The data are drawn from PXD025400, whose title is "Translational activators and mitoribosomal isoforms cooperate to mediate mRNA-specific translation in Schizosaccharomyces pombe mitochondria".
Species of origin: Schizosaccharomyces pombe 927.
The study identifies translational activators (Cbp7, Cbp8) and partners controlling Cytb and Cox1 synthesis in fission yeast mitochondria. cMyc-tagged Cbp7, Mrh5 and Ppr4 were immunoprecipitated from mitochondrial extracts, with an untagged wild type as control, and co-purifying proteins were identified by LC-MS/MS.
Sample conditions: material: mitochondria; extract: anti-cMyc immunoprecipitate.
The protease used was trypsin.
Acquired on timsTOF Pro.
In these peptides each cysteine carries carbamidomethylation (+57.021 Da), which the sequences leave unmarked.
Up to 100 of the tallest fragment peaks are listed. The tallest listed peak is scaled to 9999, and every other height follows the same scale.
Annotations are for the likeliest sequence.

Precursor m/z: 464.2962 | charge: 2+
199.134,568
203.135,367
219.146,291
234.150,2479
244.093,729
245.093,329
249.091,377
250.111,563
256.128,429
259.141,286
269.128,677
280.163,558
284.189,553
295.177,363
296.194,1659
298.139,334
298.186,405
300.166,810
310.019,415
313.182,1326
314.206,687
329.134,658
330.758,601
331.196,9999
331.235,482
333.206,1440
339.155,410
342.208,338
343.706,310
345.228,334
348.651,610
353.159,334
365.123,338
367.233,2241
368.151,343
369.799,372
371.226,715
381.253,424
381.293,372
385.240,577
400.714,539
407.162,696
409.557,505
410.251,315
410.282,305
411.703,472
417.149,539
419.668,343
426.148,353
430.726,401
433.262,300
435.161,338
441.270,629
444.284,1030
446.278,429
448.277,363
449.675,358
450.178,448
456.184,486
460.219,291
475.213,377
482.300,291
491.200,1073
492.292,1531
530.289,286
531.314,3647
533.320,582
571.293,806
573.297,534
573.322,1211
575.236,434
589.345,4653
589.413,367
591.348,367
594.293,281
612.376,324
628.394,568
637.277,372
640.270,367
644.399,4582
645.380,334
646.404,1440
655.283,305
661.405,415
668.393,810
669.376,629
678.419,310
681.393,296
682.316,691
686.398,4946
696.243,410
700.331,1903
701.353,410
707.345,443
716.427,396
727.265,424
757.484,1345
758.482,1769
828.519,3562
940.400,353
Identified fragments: 314.206 = internal-LIS, 331.196 = y3, 444.284 = y4, 531.314 = y5, 644.399 = y6, 757.484 = y7, 828.519 = y8
Possible sequences:
- VALISIPSK	0.99
Mass error: -2.4 ppm
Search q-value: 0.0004
Protein match: Eukaryotic translation initiation factor 3 subunit B (SPAC25G10.08, Q10425)
Protein positions: 387-395
Species: Schizosaccharomyces pombe
Neutral mass: 926.578 Da
Residues whose order the peaks leave open: P7-K9